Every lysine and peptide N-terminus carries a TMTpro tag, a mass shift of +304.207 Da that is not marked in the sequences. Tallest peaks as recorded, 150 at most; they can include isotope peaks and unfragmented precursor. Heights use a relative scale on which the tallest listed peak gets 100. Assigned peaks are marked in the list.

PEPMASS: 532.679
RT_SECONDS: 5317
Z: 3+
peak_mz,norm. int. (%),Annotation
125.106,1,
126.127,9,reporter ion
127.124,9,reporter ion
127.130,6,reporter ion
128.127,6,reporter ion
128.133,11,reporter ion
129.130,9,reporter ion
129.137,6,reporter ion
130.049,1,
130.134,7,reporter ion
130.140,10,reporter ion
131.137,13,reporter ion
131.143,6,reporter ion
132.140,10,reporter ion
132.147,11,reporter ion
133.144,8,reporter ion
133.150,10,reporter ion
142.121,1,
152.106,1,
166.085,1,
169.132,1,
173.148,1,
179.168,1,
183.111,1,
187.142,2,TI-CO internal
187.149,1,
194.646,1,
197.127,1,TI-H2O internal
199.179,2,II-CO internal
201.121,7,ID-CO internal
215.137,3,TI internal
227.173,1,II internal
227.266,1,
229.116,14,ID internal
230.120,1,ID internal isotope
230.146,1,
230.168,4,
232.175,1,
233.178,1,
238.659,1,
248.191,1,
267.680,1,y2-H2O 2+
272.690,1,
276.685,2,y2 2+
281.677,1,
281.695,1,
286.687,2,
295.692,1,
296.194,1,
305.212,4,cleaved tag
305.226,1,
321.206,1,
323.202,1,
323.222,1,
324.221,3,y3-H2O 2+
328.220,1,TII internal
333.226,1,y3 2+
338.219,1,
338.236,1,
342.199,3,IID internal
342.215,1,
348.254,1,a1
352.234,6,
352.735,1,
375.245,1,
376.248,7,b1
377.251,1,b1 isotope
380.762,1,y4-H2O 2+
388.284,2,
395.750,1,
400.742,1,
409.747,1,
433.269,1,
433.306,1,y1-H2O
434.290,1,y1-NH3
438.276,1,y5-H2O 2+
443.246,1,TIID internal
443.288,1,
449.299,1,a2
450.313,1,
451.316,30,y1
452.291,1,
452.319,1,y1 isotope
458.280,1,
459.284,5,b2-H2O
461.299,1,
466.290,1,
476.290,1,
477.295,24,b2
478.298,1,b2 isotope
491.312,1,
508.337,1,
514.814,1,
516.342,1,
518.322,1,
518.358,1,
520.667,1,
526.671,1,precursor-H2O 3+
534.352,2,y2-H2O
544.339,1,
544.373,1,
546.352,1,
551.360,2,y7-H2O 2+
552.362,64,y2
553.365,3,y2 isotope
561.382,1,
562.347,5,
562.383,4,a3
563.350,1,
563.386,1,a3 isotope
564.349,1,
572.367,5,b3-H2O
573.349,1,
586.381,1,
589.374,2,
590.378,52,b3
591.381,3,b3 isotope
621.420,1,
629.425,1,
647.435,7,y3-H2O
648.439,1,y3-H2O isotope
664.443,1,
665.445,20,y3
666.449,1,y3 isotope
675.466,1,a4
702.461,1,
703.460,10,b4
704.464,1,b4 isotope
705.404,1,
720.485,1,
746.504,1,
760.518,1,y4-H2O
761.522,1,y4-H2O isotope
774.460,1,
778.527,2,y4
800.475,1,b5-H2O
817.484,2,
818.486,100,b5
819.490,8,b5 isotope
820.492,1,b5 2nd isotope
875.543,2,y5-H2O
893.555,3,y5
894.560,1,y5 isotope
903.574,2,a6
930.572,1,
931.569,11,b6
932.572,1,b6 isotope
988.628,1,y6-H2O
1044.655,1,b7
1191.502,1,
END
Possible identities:
  ATIIDILTK, probability 0.99
Modifications: only the fixed ones
Formula: C61[13C]14H132N12[15N]4O20
Theoretical neutral mass: 1595.0155 Da
Share of listed intensity explained: 92%
Protein match: Annexin A1 (ANXA1, P04083)
Protein's organism: Homo sapiens
Order not fixed by the main ion series: none

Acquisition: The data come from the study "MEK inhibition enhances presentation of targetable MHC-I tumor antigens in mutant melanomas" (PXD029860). Derived from Homo sapiens. Sample details: strain: SK-MEL-28; material: melanoma cells. Protease used: trypsin. How were the spectra acquired? On Orbitrap Exploris 480, using HCD.